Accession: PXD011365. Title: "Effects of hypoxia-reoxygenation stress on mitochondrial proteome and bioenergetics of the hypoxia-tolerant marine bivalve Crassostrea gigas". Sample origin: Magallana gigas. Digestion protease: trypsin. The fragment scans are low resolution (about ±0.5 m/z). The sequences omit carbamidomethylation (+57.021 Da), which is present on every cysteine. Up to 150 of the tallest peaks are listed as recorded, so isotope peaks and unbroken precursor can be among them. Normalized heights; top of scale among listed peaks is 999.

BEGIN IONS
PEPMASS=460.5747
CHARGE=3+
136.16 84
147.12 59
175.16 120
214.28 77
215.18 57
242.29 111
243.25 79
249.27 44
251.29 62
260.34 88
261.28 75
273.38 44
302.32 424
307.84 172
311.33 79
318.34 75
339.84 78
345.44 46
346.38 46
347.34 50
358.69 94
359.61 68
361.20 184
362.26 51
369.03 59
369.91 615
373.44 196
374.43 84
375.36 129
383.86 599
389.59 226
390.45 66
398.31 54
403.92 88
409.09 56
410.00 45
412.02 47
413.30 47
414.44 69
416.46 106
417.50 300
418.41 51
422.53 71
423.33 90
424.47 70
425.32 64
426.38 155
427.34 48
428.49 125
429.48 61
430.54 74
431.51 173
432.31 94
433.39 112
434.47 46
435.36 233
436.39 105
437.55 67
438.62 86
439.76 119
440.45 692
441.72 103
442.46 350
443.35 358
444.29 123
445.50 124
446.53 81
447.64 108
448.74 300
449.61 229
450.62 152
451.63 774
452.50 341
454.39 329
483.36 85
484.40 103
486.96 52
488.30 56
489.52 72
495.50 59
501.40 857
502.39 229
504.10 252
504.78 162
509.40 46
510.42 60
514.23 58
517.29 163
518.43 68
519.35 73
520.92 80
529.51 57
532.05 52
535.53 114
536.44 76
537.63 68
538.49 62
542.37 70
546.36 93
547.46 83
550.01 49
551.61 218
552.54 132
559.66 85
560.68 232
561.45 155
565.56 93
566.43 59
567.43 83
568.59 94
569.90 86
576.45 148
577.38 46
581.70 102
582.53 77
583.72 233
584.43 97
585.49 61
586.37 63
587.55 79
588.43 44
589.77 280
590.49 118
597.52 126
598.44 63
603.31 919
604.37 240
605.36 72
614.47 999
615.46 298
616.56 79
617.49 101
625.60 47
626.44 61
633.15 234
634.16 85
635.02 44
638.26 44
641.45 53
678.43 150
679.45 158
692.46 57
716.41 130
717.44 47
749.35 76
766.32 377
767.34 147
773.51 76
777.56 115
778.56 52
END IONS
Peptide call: SQM(+15.99)M(+15.99)QQLQLLK (90%)
PTMs: oxidation on M3 and oxidation on M4
Chemical formula: C57H102N16O19S2
Monoisotopic mass: 1378.6949 Da
Error: +5.4 ppm
Precursor neutral mass: 1378.702 Da
Peak assignments: y1 (147.12); y2 (260.34); y5++ (307.84); y3 (373.44); b6++ (383.86); b7++ (440.45); y4 (501.40); y4 isotope (502.39); y5 (614.47); y5 isotope (615.46); b10++ (617.49); b5 (638.26); b6 (766.32); b6 isotope (767.34)